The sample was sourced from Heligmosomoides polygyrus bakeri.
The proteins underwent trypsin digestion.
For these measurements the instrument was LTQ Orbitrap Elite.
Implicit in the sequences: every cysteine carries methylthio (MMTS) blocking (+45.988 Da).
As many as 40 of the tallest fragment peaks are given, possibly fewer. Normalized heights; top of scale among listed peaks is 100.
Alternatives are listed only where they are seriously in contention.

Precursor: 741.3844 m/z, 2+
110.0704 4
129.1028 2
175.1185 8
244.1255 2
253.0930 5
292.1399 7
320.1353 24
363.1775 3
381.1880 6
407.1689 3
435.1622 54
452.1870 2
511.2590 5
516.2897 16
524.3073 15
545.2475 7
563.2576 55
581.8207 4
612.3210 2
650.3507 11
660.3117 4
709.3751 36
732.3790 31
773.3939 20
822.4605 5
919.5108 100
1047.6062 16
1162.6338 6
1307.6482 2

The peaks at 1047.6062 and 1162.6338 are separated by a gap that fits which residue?
The gap amounts to 115.0276; the matching residue is aspartate (D) at residue mass 115.0269.

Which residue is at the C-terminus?
Arginine (R)

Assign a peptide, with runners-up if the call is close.
(pyro)-QAHDKPLPTHQAR (confidence 0.99)

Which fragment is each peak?
919.5108 is y8, 563.2576 is b5, 435.1622 is b4, 709.3751 is y6, 732.3790 is parent-H2O²⁺, 320.1353 is b3, 773.3939 is b7, 1047.6062 is y9, 524.3073 is y9²⁺, 650.3507 is y11²⁺, 175.1185 is y1, 292.1399 is a3, 545.2475 is b5-H2O, 1162.6338 is y10, 381.1880 is int(HDK), 253.0930 is int(HD), 822.4605 is y7, 110.0704 is Imm-H, 581.8207 is y10²⁺, 660.3117 is b6, 407.1689 is a4, 1307.6482 is b12, 612.3210 is y5

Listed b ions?
b3, b4, b5, b6, b7 and b12.

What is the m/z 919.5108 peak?
Identity of m/z 919.5108: y8 - the last 8 residues (PLPTHQAR), charge 1+.

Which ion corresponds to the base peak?
The annotation at m/z 919.5108 is y8, which stands for the last 8 residues (PLPTHQAR), charge 1+.

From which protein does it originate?
Death-associated protein 1 (HPBE_LOCUS17903, A0A183G7W1), residues 72 to 84.